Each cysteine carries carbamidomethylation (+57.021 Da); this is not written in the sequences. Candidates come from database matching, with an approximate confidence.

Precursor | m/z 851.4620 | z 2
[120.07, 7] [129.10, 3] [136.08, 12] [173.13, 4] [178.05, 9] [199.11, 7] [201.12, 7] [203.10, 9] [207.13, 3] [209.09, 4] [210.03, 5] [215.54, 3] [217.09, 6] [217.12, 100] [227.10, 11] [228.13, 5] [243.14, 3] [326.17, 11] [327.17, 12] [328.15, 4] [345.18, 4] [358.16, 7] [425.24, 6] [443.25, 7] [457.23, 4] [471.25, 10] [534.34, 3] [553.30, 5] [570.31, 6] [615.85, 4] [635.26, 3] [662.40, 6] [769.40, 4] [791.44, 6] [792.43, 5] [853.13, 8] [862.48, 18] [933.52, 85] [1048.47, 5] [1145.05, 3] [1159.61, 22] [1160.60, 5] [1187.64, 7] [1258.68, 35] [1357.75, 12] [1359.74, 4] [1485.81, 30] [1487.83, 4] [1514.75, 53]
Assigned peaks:
- 120.07: y1+ +T
- 217.12: y2+ +P
- 345.18: y3+ +Q
- 769.40: y7+
- 534.34: b5+
- 662.40: b6+ +Q
- 791.44: b7+ +E
- 862.48: b8+ +A
- 933.52: b9+ +A
- 1159.61: b11+ +PE
- 1258.68: b12+ +V
- 1357.75: b13+ +V
- 1485.81: b14+ +Q
- 199.11: y2-H2O+
- 327.17: y3-H2O+
- 328.15: y3-NH3+
- 209.09: int(PE-H2O)
- 227.10: int(PE)
- 228.13: int(VQ)
- 326.17: int(PEV)
- 425.24: int(PEVV)
- 553.30: int(PEVVQ)
First choice: VLHALQEAAPEVVQPT
Assignment confidence: 0.99
Modifications: none
Chemical formula: C76H124N20O24
Precursor error: -0.2 ppm
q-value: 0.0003
Protein: Probable ATP-dependent RNA helicase DDX28 (DDX28, Q9NUL7)
Taxon: Homo sapiens
Specificity: one end was not made by the enzyme

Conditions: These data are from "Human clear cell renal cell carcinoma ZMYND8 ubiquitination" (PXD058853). Sample source (organism): Homo sapiens. Recorded for this sample: strain: HEK293T; material: cell lysate immunoprecipitate; genotype: overexpression of tagged ZMYND8, ubiquitin and SPOP. Protein digestion was performed with trypsin. MS instrument: LTQ Orbitrap Elite. Charge deconvolution was applied to those fragments whose charge was readable.